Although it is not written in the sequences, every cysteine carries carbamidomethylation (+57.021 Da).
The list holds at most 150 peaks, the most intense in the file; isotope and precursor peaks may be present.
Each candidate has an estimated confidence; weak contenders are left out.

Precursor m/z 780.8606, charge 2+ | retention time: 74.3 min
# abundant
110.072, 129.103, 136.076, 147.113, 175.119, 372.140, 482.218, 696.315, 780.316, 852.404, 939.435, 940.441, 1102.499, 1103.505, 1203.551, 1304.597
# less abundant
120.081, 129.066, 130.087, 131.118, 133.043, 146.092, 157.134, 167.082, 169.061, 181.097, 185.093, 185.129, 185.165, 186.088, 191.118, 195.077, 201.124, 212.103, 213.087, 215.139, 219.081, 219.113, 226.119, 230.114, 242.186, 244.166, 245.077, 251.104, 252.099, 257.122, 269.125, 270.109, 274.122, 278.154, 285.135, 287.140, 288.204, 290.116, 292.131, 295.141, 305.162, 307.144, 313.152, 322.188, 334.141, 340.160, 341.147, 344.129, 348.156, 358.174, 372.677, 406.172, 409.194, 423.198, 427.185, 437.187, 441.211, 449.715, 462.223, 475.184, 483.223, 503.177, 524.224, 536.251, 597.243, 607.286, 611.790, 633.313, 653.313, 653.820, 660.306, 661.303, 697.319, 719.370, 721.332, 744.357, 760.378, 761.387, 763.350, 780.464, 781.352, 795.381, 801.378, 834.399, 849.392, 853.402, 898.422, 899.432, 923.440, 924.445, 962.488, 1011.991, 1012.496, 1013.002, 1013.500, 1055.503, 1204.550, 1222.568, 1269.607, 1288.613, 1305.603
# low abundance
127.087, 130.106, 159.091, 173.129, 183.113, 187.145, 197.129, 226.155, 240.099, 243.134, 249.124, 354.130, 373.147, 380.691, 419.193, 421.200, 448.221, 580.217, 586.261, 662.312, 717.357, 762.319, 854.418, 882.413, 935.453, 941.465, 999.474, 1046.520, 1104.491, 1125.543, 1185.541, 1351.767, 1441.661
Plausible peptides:
1) AGQTTYSGVVDCFR: 0.99
Elemental formula: C66H101N19O23S | Calculated monoisotopic mass: 1559.7038 Da | Matched intensity: 39% | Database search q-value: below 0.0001 | From protein: Electrogenic aspartate/glutamate antiporter SLC25A12, mitochondrial (Slc25a12, Q8BH59) | Taxon: Mus musculus | Neutral mass: 1559.707 Da | Order not shown by the fragments: A1-G2
Peak assignments: 120.081 imm F | 129.066 b2 | 133.043 imm C(cam) | 136.076 imm Y | 175.119 y1 | 240.099 b3-NH3 | 257.122 b3 | 305.162 y2-NH3 | 322.188 y2 | 340.160 b4-H2O | 341.147 b4-NH3 | 358.174 b4 | 441.211 b5-H2O | 482.218 y3 | 483.223 y3 isotope | 580.217 y4-NH3 | 597.243 y4 | 696.315 y5 | 697.319 y5 isotope | 795.381 y6 | 834.399 y7-H2O | 852.404 y7 | 853.402 y7 isotope | 939.435 y8 | 940.441 y8 isotope | 1102.499 y9 | 1103.505 y9 isotope | 1185.541 y10-H2O | 1203.551 y10 | 1204.550 y10 isotope | 1304.597 y11 | 1305.603 y11 isotope

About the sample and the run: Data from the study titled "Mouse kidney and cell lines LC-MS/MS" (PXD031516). The specimen is from Mus musculus. The proteins were cleaved with trypsin. Fragmentation type: HCD.